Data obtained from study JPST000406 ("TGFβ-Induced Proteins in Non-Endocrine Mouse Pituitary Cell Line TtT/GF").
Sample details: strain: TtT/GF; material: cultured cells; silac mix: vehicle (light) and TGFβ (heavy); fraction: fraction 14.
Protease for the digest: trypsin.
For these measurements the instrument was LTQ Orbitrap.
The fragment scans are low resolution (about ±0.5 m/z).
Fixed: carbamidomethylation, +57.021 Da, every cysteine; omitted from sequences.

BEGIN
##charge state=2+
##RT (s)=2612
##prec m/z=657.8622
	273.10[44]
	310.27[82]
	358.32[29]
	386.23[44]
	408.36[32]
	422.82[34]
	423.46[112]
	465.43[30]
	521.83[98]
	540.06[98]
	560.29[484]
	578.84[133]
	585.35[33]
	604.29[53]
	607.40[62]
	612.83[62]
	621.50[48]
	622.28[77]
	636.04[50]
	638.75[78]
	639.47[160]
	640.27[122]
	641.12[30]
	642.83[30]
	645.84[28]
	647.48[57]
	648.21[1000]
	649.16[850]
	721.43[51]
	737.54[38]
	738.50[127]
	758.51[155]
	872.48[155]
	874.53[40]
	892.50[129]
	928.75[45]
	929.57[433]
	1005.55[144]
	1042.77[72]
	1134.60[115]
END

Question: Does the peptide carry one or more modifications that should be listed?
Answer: Yes: a heavy SILAC label on R12.

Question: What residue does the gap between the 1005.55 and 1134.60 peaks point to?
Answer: It works out to 129.05, which fits glutamate (E) (residue mass 129.04).

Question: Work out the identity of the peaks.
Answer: 560.29 y4 | 929.57 y8 | 639.47 b7-NH3 | 758.51 y6 | 872.48 y7 | 1005.55 b10 | 578.84 y10^2 | 892.50 b9 | 738.50 b8-NH3 | 1134.60 b11 | 423.46 y3 | 521.83 y9^2 | 310.27 y2 | 1042.77 y9 | 607.40 y11^2 | 386.23 b4 | 273.10 b3 | 874.53 b9-H2O | 737.54 b8-H2O | 465.43 y8^2 | 358.32 a4

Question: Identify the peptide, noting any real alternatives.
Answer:
1. TGNLGNVVHIER[Label:13C(6)], 99%

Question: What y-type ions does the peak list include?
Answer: y2, y3, y4, y6, y7, y8, y9, y10 and y11.

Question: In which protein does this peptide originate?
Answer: Ribosomal protein eL22-like 1 (Rpl22l1, Q9D7S7), residues 48 to 59.